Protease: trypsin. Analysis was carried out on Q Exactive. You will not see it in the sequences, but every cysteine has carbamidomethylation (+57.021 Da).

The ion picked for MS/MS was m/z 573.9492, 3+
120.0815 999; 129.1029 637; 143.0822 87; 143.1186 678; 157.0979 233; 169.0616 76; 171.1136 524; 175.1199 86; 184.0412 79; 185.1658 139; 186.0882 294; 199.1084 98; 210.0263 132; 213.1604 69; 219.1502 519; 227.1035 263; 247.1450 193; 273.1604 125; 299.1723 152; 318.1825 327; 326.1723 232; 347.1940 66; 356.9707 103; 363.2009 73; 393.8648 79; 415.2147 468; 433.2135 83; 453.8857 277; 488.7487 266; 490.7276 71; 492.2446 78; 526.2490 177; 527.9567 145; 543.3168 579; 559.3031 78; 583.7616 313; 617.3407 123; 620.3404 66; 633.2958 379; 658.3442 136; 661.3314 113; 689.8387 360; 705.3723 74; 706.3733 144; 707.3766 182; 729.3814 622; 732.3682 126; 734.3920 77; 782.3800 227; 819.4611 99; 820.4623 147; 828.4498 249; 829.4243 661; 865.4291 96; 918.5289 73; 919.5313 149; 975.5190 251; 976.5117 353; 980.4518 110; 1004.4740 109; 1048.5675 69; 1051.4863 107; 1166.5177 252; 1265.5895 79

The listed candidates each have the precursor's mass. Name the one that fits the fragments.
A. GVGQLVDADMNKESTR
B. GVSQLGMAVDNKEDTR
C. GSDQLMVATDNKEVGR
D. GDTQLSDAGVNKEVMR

A; GVGQLVDADMNKESTR.

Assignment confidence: 99%
Fragment assignments: {"a2": 129.1029, "b2": 157.0979, "y1": 175.1199, "internal GQL": 299.1723, "y3": 363.2009, "y7²⁺": 433.2135, "y8²⁺": 490.7276, "y4": 492.2446, "y9²⁺": 526.2490, "y10²⁺": 583.7616, "y5": 620.3404, "y11²⁺": 633.2958, "y12²⁺": 689.8387, "y14²⁺": 782.3800, "y7": 865.4291, "y8": 980.4518, "y9": 1051.4863, "y10": 1166.5177, "y11": 1265.5895}
Likely interfering peptide: AVFVADPVEAK, 2+, precursor 573.31. Ions: b2 171.1136, b3 318.1825, y3 347.1940, y5 543.3168, y6 658.3442, y7 729.3814, y8 828.4498, y9 975.5190